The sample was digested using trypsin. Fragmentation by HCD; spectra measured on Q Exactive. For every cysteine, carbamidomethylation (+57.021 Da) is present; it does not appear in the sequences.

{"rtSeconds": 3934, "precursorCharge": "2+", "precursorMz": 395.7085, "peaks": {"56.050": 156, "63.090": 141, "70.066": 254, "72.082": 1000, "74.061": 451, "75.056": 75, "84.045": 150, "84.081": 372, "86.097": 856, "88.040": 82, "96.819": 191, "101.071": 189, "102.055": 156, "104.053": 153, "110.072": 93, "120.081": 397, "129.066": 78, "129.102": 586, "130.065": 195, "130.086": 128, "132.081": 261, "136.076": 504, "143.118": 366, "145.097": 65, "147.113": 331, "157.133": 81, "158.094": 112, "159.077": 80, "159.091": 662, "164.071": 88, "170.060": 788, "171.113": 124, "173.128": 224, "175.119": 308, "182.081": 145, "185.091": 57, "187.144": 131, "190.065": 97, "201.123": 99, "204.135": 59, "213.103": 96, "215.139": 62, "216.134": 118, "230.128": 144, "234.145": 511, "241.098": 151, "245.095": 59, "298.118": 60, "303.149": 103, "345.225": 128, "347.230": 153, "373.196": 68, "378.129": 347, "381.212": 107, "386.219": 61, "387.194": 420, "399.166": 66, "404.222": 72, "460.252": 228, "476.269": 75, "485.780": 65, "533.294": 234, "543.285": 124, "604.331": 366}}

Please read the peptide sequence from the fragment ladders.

Taking the precursor at m/z 395.7085 with its charge of 2+, we get a neutral mass of 789.402 Da.

y ions read from the C-terminal end; the starting point is water plus a proton (19.018):
y1 147.113: +128.095 = K
y2 234.145: +87.032 = S
y3 347.230: +113.085 = L/I
y4 476.269: +129.039 = E
y5 533.294: +57.025 = G
y6 604.331: +71.037 = A
Remaining mass between the last y ion and MH+: 186.08 = W

For the matched peptide, WAGELSK, the calculated mass is 789.402 Da. Note that the steps do not separate L from I.

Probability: 0.99
Fragment assignments: {"imm(E-H2O)": 84.045, "imm(K-NH3)": 84.081, "imm(L/I)": 86.097, "imm(E)": 102.055, "y1-H2O": 129.102, "y1-NH3": 130.086, "y1": 147.113, "imm(W)": 159.091, "y2-H2O": 216.134, "a2": 230.128, "y2": 234.145, "y3": 347.230, "parent-NH3++": 387.194, "y4": 476.269, "y5": 533.294, "y6": 604.331}